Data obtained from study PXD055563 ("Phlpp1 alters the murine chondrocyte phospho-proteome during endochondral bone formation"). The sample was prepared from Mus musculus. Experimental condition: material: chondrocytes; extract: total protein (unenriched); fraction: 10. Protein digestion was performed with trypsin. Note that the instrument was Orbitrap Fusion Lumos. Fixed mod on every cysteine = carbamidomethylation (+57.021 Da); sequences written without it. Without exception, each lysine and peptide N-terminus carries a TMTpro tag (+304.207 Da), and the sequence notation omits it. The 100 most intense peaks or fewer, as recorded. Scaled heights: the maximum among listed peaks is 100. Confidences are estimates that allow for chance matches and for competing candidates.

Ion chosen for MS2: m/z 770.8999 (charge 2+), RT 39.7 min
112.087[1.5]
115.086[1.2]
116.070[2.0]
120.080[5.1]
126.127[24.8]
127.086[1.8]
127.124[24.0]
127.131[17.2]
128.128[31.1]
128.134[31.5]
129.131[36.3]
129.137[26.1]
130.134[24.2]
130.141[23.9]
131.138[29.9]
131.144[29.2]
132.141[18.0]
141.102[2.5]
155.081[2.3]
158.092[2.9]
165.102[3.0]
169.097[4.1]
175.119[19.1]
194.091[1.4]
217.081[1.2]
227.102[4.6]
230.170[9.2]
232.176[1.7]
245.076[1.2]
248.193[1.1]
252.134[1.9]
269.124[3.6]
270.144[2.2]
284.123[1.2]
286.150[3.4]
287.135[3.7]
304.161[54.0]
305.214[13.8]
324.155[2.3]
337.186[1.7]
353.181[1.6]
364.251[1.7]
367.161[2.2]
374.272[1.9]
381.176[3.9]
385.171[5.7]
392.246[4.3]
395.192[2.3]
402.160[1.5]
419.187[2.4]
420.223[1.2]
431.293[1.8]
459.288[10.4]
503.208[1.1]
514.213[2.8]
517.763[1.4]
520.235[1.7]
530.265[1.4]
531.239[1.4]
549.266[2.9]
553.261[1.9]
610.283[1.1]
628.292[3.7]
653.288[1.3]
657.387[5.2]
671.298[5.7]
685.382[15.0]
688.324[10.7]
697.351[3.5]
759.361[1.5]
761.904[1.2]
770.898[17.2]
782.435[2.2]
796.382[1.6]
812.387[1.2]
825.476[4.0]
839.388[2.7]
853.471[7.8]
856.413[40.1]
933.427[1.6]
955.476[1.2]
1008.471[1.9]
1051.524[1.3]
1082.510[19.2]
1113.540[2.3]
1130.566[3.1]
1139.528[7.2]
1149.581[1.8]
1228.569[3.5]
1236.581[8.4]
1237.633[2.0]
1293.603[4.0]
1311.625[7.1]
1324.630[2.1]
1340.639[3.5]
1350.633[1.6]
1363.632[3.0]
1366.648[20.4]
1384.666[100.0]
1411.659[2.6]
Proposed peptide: PGPEPAPATDER
Confidence in the match: very strong, 99%
Calculated mass: 1539.7854 Da | Mass error: -0.1 ppm | Backbone bonds with an ion: 9 of 11 | Protein match: Plectin (Plec, Q9QXS1) | Residues: 172-183 | Neutral mass: 1539.785 Da | Order not shown by the fragments: P3-E4, P7-A8
Matched peaks: y1 175.119; y2 304.161; y3 419.187; y4 520.235; y6 688.324; y7 759.361; y8 856.413; y10 1082.510; y11 1139.528; b2 459.288; b4 685.382; b5 782.435; b6 853.471; b10 1237.633; y1-NH3 158.092; y2-H2O 286.150; y2-NH3 287.135; y3-NH3 402.160; y4-NH3 503.208; y6-NH3 671.298; y8-NH3 839.388; a1 374.272; a2 431.293; a4 657.387; a6 825.476; p^2+ 770.898; int. GP-CO 127.086; int. PA-CO 141.102; int. GP 155.081; int. PA 169.097; int. TD 217.081; int. PE 227.102; int. DE 245.076; int. PAT-H2O 252.134; int. PAT 270.144; int. GPE 284.123; int. PEP 324.155; int. PAPA 337.186; int. GPEP 381.176; int. PATD 385.171; int. PEPA 395.192; int. PATDE 514.213; int. PAPATD 553.261; imm R-NH3 112.087; tag ion 305.214; reporter ion 126.127; reporter ion 127.124; reporter ion 127.131; reporter ion 128.128; reporter ion 128.134; reporter ion 129.131; reporter ion 129.137; reporter ion 130.134; reporter ion 130.141; reporter ion 131.138; reporter ion 131.144; reporter ion 132.141